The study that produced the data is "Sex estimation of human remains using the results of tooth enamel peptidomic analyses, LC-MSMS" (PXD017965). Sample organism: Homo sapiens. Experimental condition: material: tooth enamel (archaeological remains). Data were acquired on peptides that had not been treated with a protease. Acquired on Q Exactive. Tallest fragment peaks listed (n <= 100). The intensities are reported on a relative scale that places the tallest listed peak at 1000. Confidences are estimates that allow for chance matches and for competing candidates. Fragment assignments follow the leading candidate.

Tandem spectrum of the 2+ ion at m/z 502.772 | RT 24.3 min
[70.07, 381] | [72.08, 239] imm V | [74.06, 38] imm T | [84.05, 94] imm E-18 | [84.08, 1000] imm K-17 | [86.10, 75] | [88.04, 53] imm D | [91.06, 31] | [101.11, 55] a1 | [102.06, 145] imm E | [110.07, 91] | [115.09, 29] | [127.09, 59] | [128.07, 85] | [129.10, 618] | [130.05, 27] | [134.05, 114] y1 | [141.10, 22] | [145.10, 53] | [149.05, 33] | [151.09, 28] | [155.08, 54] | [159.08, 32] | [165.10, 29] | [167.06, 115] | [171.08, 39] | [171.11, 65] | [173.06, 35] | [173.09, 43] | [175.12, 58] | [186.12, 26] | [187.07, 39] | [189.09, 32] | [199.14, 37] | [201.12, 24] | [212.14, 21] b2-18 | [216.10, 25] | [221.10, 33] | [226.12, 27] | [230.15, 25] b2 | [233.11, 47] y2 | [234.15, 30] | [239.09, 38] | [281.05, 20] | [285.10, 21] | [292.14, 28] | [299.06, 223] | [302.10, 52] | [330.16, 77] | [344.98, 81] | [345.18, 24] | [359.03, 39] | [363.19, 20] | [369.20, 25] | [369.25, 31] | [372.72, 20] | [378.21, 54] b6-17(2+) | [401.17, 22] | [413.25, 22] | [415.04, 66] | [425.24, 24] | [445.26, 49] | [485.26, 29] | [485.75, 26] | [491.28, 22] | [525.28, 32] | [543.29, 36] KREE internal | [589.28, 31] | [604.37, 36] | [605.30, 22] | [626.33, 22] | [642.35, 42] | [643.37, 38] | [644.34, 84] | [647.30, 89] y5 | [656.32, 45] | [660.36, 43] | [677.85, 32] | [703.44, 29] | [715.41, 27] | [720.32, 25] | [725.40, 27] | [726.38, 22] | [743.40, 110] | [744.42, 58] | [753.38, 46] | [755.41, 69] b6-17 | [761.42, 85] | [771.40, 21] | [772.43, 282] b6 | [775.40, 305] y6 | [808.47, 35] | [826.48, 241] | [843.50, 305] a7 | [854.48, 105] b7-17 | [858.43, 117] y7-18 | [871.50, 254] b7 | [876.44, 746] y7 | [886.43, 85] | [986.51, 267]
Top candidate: KTKREEVD
ID confidence: secure, 98%
Modified residues: none; Elemental formula: C41H73N13O16; Matched intensity: 47%; Bond coverage: 5 of 7; Taxon: Homo sapiens; Measured neutral mass: 1003.529 Da; Stretches of unproven order: R4-E6